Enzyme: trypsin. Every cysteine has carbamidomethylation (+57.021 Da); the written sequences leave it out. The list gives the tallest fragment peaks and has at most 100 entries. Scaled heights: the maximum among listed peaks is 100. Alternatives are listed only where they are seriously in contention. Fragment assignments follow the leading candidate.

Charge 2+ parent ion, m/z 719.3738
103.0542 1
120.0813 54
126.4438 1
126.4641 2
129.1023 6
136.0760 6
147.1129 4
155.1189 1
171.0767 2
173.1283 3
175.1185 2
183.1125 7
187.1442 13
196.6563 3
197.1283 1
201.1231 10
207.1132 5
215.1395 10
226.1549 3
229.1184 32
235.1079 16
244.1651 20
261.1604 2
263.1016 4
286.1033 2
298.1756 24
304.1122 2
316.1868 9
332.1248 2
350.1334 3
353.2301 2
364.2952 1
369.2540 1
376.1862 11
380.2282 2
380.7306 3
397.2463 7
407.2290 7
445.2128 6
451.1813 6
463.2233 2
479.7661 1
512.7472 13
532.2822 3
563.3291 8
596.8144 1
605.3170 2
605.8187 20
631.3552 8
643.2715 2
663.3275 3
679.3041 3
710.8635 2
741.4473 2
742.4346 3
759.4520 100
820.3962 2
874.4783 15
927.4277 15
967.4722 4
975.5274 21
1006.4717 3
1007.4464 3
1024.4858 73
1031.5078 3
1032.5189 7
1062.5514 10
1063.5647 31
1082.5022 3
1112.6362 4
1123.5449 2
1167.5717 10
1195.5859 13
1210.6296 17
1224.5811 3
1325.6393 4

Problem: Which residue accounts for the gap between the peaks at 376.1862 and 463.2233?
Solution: Gap of 87.0371 observed, consistent with residue mass 87.0320 for serine (S).

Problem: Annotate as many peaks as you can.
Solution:
147.1129	y1
244.1651	y2
407.2290	y3
563.3291	y4
759.4520	y6
380.2282	y6++
874.4783	y7
975.5274	y8
1062.5514	y9
605.3170	y10++
229.1184	b2
376.1862	b3
463.2233	b4
1031.5078	b9
129.1023	y1-H2O
226.1549	y2-H2O
445.2128	b4-H2O
201.1231	a2
710.8635	parent-NH3++
197.1283	internal PV
207.1132	internal FS-CO
235.1079	internal FS
263.1016	internal DF
286.1033	internal STD-H2O
304.1122	internal STD
332.1248	internal DFS-H2O
350.1334	internal DFS
353.2301	internal PVR
451.1813	internal DFST
120.0813	imm F
136.0760	imm Y

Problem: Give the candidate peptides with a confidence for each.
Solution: LDFSTDPVRYPK
Probability: 0.99